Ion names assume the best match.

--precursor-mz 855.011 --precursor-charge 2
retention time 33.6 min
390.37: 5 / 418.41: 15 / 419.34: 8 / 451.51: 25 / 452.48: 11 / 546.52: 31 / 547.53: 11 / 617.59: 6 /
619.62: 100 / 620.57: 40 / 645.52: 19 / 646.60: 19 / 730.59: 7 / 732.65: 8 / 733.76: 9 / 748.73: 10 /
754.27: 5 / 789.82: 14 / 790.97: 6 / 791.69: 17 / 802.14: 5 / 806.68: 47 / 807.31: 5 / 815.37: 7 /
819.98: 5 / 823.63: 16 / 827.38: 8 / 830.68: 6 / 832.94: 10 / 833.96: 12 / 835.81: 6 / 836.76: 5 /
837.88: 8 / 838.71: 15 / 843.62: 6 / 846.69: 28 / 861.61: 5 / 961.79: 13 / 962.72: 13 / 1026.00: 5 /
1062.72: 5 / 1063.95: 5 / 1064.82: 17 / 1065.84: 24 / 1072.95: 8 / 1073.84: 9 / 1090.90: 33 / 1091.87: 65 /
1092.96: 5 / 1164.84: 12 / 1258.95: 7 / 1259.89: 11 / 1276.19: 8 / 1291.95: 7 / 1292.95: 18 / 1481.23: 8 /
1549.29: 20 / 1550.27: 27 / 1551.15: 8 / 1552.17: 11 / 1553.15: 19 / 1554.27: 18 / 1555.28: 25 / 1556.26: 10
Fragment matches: [(451.51, "y1+"), (619.62, "y3+"), (748.73, "y4+"), (1064.82, "y7+"), (1291.95, "y9+"), (646.60, "y9++"), (418.41, "b1+"), (546.52, "b2+"), (645.52, "b3+"), (732.65, "b4+"), (961.79, "b6+"), (1090.90, "b7+"), (1258.95, "b9+"), (730.59, "y4-H2O+"), (843.62, "b5-NH3+"), (1073.84, "b7-NH3+"), (390.37, "a1+"), (617.59, "a3+"), (1062.72, "a7+"), (547.53, "b2+ M+1"), (620.57, "y3+ M+1")]
Interpretation: (+304.21)-LQVSQTEPAK(+304.21)
Confidence in the match: 0.99
Modifications: a TMTpro tag on the N-terminus and a TMTpro tag on K10
Elemental formula: C63[13C]14H131N15[15N]4O23
Calculated monoisotopic mass: 1708.0016 Da
Intensity explained: 40%
Bond coverage: 7 of 9
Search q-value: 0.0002
Source protein: Msx2-interacting protein (SPEN, Q96T58)
Position in protein: 917-926
Neutral mass: 1708.007 Da
Stretches of unproven order: Q5-T6, P8-A9

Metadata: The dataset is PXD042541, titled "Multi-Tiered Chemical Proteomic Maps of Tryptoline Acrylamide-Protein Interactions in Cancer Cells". In terms of species, the sample is from Homo sapiens. The sample: strain: Ramos; material: cells. Proteins were proteolysed with trypsin. Precursor fragmentation: CID. Expect fragment mass errors of up to 0.5 m/z.